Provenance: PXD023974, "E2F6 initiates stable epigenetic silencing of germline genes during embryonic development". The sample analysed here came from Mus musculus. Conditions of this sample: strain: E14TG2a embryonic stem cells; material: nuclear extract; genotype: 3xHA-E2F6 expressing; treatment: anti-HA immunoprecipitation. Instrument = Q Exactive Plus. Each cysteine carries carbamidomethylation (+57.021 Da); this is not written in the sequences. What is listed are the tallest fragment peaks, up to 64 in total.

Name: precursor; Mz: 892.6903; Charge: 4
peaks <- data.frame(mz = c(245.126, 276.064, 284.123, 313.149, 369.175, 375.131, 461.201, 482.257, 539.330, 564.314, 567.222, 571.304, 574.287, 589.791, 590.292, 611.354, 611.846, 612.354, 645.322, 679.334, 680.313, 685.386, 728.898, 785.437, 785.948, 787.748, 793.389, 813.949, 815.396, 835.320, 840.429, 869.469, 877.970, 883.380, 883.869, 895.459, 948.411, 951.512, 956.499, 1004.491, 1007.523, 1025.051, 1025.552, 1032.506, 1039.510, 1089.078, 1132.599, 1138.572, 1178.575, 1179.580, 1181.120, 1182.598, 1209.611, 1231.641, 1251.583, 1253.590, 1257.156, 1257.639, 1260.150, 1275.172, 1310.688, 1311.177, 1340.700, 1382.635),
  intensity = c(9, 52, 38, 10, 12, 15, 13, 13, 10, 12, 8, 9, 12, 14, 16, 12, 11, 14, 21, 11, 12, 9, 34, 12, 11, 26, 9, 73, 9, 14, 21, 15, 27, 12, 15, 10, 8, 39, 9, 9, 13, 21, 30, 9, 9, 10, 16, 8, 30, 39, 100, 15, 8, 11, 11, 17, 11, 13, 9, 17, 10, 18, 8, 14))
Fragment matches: y5 = 539.330, y11^2 = 611.846, y12^2 +F = 685.386, y13^2 +S = 728.898, y14^2 +I = 785.437, y15^2 +G = 813.949, y16^2 +Q = 877.970, y17^2 +F = 951.512, y18^2 +F = 1025.051, y20^2 +GA = 1089.078, y21^2 +S = 1132.599, y22^2 +P = 1181.120, y22^3 = 787.748, y23^2 +T = 1231.641, y24^2 +S = 1275.172, y25^2 +A = 1310.688, b2 +DC = 276.064, b3 +V = 375.131, b7 = 835.320, b8 +L = 948.411, y16-NH3^2 = 869.469, PF internal = 245.126, PSGA internal = 313.149, PFSE internal = 461.201, PFSEL internal = 574.287, PFSELA internal = 645.322, y11^2 M+1 = 612.354, y14^2 M+1 = 785.948, y18^2 M+1 = 1025.552, y25^2 M+1 = 1311.177
Peptide call: DCVPFSELASTPSGAFFQGISFPEISTRPPLGR
Match probability: 0.99
Modifications: only the fixed ones
Chemical formula: C161H243N41O49S
Calculated monoisotopic mass: 3566.7504 Da
Explained intensity: 59%
Taxon: Mus musculus
Precursor neutral mass: 3566.732 Da
Order not shown by the fragments: D1-C2, P4-E7, G14-A15, P23-R28, P29-R33